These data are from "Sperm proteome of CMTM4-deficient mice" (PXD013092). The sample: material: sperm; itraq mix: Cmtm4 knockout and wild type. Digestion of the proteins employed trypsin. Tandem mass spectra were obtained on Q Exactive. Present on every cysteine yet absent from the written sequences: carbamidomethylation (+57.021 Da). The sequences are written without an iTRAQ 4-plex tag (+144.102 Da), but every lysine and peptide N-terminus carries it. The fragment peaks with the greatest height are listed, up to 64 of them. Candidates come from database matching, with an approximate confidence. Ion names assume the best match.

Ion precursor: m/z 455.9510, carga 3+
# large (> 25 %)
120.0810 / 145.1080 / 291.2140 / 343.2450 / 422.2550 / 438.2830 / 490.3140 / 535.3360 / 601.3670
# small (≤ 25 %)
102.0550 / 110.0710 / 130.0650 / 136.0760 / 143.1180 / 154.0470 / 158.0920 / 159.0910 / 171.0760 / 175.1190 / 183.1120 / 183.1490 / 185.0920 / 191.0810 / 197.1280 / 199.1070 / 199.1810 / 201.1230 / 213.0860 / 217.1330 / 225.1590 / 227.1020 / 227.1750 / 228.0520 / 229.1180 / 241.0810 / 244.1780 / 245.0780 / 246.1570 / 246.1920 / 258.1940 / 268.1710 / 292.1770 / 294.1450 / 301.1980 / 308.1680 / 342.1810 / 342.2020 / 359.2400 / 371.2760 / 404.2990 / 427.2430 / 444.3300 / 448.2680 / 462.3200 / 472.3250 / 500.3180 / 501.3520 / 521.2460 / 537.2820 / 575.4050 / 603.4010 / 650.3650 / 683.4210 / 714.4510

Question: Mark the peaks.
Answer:
- 291.21: y1
- 438.28: y2
- 535.34: y3
- 268.17: y3++
- 650.37: y4
- 244.18: b1
- 343.25: b2
- 490.31: b3
- 603.40: b4
- 462.32: a3
- 575.41: a4
- 683.42: p++
- 185.09: int. DP-CO
- 199.18: int. LI-CO
- 201.12: int. ID-CO
- 213.09: int. DP
- 227.18: int. LI
- 229.12: int. ID
- 342.20: int. LID
- 120.08: imm F
- 145.11: intact tag

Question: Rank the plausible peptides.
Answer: VVFLIDPFK (0.99)

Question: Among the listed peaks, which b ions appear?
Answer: b1, b2, b3 and b4.

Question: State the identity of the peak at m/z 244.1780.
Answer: At m/z 244.1780 the ion is b1, which denotes the first residue (V), charge 1+.

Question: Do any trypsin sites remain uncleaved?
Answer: The peptide contains none.